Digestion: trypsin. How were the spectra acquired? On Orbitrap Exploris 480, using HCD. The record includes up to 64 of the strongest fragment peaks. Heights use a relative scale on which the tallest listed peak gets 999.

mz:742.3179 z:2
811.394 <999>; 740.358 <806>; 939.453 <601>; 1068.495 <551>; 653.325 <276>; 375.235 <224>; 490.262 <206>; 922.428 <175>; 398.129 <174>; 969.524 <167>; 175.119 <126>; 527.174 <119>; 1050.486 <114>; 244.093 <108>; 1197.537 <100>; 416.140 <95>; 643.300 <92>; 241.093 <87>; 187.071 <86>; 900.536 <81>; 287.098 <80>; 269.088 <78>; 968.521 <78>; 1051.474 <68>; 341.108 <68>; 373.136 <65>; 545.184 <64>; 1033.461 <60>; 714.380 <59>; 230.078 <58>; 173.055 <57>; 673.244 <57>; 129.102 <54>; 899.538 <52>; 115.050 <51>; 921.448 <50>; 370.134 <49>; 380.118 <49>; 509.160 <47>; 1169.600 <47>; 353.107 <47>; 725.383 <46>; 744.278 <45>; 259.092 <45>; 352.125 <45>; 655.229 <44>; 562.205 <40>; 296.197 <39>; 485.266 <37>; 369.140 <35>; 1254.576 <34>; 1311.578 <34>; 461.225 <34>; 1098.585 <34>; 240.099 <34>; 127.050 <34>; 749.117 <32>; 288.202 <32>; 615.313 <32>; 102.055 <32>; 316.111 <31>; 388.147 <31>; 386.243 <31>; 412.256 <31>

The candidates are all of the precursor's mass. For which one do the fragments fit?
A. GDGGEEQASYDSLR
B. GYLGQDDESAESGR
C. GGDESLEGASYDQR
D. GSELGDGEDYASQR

Answer: A (GDGGEEQASYDSLR).

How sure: secure
Peak annotations: 102.055: Imm-E | 115.050: int. GG | 173.055: b2 | 175.119: y1 | 187.071: int. GE | 230.078: b3 | 244.093: int. GGE | 259.092: int. EE | 269.088: b4-H2O | 287.098: b4 | 288.202: y2 | 373.136: int. GGEE | 375.235: y3 | 388.147: a5 | 398.129: b5-H2O | 416.140: b5 | 461.225: y8-H2O++ | 490.262: y4 | 527.174: b6-H2O | 545.184: b6 | 653.325: y5 | 655.229: b7-H2O | 673.244: b7 | 740.358: y6 | 744.278: b8 | 811.394: y7 | 921.448: y8-H2O | 922.428: y8-NH3 | 939.453: y8 | 1050.486: y9-H2O | 1051.474: y9-NH3 | 1068.495: y9 | 1197.537: y10 | 1311.578: y12